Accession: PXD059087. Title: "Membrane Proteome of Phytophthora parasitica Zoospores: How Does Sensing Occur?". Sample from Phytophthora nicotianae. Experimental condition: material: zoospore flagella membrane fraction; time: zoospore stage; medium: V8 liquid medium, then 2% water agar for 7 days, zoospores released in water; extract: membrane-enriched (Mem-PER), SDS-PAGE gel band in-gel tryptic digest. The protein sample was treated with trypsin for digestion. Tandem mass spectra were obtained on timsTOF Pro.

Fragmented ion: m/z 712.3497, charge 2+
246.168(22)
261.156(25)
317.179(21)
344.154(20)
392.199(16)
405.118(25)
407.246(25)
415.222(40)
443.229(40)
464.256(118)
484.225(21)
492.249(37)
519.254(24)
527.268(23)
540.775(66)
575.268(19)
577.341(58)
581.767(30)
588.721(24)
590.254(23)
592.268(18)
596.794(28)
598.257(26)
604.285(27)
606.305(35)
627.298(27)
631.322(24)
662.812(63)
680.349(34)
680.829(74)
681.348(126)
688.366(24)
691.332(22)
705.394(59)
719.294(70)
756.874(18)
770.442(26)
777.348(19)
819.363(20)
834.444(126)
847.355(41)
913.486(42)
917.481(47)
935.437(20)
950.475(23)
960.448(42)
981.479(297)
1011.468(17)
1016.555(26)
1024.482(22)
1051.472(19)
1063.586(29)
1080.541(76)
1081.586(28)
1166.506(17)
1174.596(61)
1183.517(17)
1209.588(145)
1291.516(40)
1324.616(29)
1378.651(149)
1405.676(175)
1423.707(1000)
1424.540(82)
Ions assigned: 464.256 y_4, 577.341 y_5 +L, 705.394 y_6 +Q, 834.444 y_7 +E, 981.479 y_8 +M(ox), 1080.541 y_9 +V, 540.775 y_9++, 1209.588 y_10 +E, 1324.616 y_11 +D, 662.812 y_11++, 590.254 b_5, 719.294 b_6 +E, 847.355 b_7 +Q, 960.448 b_8 +L, 688.366 y_6-NH3, 770.442 y_7-CH4SO, 917.481 y_8-CH4SO, 1016.555 y_9-CH4SO, 819.363 a_7, 680.349 parent-CH4SO++
Ranked matches:
  VDEVM(ox)EQLGLM(ox)K 99%
Modifications: oxidation on M5 and oxidation on M11 | Chemical formula: C59H102N14O22S2 | Calculated monoisotopic mass: 1422.6735 Da | Bond coverage: 8 of 11 | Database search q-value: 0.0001 | Neutral mass: 1422.685 Da